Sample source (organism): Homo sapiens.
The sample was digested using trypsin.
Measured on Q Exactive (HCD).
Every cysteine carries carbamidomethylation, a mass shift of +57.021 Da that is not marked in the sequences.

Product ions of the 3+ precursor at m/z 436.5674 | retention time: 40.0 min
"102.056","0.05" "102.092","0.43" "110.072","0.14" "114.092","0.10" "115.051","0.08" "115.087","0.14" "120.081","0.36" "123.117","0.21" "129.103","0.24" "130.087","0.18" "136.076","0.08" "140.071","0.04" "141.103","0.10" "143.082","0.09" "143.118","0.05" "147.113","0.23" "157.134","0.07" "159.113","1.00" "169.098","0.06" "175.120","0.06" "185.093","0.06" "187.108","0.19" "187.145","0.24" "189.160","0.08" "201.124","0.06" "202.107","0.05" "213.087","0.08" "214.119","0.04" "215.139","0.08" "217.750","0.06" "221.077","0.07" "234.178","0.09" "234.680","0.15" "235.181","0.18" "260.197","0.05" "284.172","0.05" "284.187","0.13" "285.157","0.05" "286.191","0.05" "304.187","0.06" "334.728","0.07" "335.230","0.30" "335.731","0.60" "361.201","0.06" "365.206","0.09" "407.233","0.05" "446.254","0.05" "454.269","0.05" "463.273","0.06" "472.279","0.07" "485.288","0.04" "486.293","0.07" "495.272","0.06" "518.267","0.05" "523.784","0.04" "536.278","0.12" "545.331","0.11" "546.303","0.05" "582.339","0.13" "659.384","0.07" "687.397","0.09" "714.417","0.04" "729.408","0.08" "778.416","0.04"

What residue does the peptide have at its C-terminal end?
K, lysine.

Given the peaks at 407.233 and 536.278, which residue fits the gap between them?
The residue matching the gap of 129.045 is glutamate (E), residue mass 129.043.

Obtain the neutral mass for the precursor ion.
Neutral mass = 3 × (m/z − 1.00728) = 1306.680 Da.

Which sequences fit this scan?
SVETLK(+114.04)EM(+15.99)IK
Assignment confidence: 0.99

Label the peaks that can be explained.
147.113 (y1); 260.197 (y2); 407.233 (y3); 536.278 (y4); 778.416 (y5); 446.254 (y6^2+); 187.108 (b2); 129.103 (y1-H2O); 130.087 (y1-NH3); 472.279 (y4-CH4SO); 518.267 (y4-H2O); 714.417 (y5-CH4SO); 169.098 (b2-H2O); 159.113 (a2); 102.056 (imm E)

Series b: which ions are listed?
b2.

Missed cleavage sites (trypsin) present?
Missed sites: 0.